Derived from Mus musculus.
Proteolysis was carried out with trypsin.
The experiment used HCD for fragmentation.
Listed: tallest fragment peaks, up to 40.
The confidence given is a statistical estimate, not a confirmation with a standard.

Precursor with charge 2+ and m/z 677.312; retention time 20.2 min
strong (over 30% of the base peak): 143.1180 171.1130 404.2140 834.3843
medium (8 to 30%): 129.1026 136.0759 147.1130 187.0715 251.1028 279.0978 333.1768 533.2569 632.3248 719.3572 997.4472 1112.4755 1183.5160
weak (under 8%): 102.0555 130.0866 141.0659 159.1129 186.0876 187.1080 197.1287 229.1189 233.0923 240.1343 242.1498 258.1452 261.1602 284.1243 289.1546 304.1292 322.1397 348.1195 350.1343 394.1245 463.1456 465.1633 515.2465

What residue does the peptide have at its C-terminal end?
Residue: lysine (K).

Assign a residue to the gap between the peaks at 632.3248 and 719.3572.
That is a gap of 87.0324, so it matches serine (S) (residue mass 87.0320).

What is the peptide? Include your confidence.
AVAN[Deamidated]YDSVEAGEK
ID confidence: secure, 99%

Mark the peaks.
143.1180 -> a(2); 171.1130 -> b(2); 834.3843 -> y(8); 404.2140 -> y(4); 136.0759 -> immonium Y; 719.3572 -> y(7); 251.1028 -> internal N[Deamidated]Y-CO; 533.2569 -> y(5); 129.1026 -> y(1)-H2O; 333.1768 -> y(3); 997.4472 -> y(9); 1112.4755 -> y(10); 187.0715 -> internal AN[Deamidated]; 1183.5160 -> y(11); 147.1130 -> y(1); 279.0978 -> internal N[Deamidated]Y; 632.3248 -> y(6); 515.2465 -> y(5)-H2O; 394.1245 -> internal N[Deamidated]YD; 242.1498 -> b(3); 130.0866 -> y(1)-NH3; 258.1452 -> y(2)-H2O; 350.1343 -> internal AN[Deamidated]Y; 465.1633 -> internal AN[Deamidated]YD; 159.1129 -> internal SV-CO; 102.0555 -> immonium E; 229.1189 -> internal VE; 187.1080 -> internal SV

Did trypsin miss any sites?
There are none.

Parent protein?
Peroxisomal multifunctional enzyme type 2 (Hsd17b4, P51660), residues 69 to 81.